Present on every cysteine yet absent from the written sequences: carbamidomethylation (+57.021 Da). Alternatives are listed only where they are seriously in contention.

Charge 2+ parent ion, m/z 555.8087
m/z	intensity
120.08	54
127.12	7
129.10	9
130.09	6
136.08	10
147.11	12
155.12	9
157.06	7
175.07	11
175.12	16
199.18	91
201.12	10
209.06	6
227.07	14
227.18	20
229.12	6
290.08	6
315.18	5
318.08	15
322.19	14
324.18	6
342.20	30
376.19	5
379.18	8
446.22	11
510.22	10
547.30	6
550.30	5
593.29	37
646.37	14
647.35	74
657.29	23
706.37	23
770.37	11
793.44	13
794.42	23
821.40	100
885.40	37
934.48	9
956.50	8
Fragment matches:
175.12 y1
322.19 y2
646.37 y5
793.44 y6
956.50 y7
155.12 b1
315.18 y5-NH3 2+
127.12 a1
547.30 parent-NH3 2+
120.08 immonium F
136.08 immonium Y
Matches:
- (+26)-KYFPLNFR (0.60)
- something unlisted (0.40)
Precursor neutral mass: 1109.603 Da

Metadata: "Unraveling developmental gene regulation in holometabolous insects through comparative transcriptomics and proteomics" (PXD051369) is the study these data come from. Sample source (organism): Bombyx mori. Developmental time course of the silkworm Bombyx mori covering egg, larval, pupal and adult stages, profiled by paired proteomics and 3' RNA-seq from the same whole-animal samples. Five pooled replicates per timepoint were measured by label-free single-shot proteomics to characterise stage-specific protein dynamics and compare them with transcripts and with Drosophila melanogaster. The sample: material: whole animal; time: egg, freshly laid (white); stage: egg. Enzymatic digestion was performed using trypsin. Spectra were acquired by HCD fragmentation; the instrument was Orbitrap Exploris 480.